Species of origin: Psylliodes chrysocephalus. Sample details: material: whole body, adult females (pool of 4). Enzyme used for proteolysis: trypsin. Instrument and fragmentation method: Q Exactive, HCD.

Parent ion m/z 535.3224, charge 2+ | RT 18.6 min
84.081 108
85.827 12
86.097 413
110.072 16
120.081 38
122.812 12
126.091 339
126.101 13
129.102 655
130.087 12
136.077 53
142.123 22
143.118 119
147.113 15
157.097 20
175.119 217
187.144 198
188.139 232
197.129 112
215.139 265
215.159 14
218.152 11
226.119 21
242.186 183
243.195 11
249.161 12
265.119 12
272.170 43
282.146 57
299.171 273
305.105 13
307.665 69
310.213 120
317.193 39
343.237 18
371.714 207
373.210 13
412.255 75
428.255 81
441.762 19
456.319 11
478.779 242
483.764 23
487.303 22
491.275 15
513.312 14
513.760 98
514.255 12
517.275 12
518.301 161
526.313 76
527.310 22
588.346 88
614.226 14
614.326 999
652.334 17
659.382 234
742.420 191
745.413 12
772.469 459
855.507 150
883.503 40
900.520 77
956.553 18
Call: ITIKPQVDR - confident, 99%
Molecular formula: C47H84N14O14 | Explained intensity: 52% | Order taken from the database: Q6-D8
Ion assignments: {"immonium K-NH3": 84.081, "immonium L/I": 86.097, "y1": 175.119, "a2": 187.144, "b2-H2O": 197.129, "b2": 215.139, "internal-PQ": 226.119, "internal-IK": 242.186, "y5^2+": 307.665, "b3-H2O": 310.213, "y6^2+": 371.714, "y7^2+": 428.255, "b4": 456.319, "y8^2+": 478.779, "y4": 517.275, "p-H2O^2+": 526.313, "y5": 614.326, "y6": 742.420, "y7": 855.507, "y8": 956.553}